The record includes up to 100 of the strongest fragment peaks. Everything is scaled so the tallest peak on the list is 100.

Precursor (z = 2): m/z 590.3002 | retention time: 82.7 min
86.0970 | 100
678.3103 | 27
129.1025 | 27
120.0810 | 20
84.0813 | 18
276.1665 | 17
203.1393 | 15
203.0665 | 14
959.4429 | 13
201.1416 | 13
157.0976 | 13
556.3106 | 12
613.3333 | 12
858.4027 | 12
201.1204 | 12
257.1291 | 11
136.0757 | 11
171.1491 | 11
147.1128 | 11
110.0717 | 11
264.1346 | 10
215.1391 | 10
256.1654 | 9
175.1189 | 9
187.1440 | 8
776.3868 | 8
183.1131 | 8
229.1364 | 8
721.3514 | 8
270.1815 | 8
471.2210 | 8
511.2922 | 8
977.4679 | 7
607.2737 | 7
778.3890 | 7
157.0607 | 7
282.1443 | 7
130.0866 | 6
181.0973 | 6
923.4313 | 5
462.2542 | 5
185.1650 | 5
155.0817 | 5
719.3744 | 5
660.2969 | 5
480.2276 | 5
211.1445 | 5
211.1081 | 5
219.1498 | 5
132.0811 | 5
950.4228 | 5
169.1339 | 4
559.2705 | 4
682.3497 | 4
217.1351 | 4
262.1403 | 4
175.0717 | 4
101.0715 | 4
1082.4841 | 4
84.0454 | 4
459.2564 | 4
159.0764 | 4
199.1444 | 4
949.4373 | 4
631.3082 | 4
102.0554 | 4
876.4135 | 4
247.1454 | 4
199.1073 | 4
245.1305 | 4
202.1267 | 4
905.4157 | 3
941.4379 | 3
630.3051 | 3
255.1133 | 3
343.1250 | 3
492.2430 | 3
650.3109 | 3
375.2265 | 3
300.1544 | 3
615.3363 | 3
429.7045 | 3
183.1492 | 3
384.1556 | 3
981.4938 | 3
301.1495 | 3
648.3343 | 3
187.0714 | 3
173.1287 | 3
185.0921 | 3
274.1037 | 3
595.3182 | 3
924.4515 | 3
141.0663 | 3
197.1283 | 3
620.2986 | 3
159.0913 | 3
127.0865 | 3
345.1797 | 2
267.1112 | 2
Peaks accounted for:
ion	m/z
imm K-NH3	84.08
imm L/I	86.10
imm F	120.08
y2	203.14
internal PTT-H2O	282.14
internal PTT	300.15
b3	345.18
b8-H2O++	429.70
b9-H2O++	480.23
b4	492.24
b5	607.27
b6-H2O	660.30
b6	678.31
b8-H2O	858.40
b8	876.41
b9-H2O	959.44
b9	977.47
Potential peptides: {"KTDFDAPTTLA": 0.99}
Mods: none; Elemental formula: C52H82N12O19; Matched intensity: 34%; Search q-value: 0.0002; Protein: Lysine--tRNA ligase (kars-1, Q22099); Residues: 562-572; Protein's organism: Caenorhabditis elegans; Observed mass: 1178.586 Da; Residues the ladder does not order: K1-D3, P7-T8, L10-A11

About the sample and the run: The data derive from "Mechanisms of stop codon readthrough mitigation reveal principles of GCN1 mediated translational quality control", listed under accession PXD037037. Organisms in this study: Caenorhabditis elegans and Homo sapiens. Protein digestion was performed with trypsin. Fragmentation by HCD; spectra measured on Q Exactive HF.